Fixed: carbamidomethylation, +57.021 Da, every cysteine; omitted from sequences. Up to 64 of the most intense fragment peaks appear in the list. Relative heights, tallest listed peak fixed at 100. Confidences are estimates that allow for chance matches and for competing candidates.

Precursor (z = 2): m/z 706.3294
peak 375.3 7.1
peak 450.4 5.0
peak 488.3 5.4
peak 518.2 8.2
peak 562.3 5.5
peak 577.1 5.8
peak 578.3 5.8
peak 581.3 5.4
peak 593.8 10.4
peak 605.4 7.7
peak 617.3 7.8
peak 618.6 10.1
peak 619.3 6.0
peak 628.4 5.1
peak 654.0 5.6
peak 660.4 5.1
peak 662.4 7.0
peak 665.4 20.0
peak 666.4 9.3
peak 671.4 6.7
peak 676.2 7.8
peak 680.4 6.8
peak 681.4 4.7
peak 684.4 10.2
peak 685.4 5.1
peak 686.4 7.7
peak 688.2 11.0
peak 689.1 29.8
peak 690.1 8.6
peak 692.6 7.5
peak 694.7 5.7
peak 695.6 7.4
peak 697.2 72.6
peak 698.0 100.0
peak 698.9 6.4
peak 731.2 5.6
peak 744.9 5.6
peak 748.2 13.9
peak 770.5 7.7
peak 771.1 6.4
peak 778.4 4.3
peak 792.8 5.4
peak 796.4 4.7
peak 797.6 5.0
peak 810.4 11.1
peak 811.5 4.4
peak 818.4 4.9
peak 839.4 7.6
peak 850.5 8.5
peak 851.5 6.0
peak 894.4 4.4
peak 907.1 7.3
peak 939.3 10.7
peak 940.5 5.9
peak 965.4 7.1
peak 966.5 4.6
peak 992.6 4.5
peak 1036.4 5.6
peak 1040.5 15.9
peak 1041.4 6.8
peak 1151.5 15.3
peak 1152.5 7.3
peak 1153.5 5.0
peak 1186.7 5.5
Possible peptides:
- FIDADGQFGGEQK	confident
PTMs: none
Molecular formula: C62H90N16O22
Monoisotopic mass: 1410.6416 Da
Error: +1.9 ppm
Matched intensity: 28%
Backbone bonds with an ion: 7 of 12
Observed mass: 1410.644 Da
Order not fixed by the main ion series: F1-I2, G9-K13
Peak identities:
518.2 y5
562.3 b5
619.3 b6
665.4 y6
666.4 y6 isotope
697.2 p-18^2+
850.5 y8
851.5 y8 isotope
894.4 b8
965.4 y9
966.5 y9 isotope
1036.4 y10
1151.5 y11
1152.5 y11 isotope

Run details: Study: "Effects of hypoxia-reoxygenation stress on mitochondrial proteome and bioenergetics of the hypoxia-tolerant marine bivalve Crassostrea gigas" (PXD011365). Organism(s): Magallana gigas. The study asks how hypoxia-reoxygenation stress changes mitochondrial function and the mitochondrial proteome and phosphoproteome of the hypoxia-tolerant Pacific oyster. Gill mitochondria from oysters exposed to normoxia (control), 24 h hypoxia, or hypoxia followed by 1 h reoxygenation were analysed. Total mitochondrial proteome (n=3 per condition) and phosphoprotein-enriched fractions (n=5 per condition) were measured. Conditions of this sample: material: gill mitochondria; extract: phosphoprotein-enriched mitochondrial proteins. The digesting enzyme was trypsin. Frag. method: CID. Fragments were measured at unit resolution, so match them within 0.5 m/z.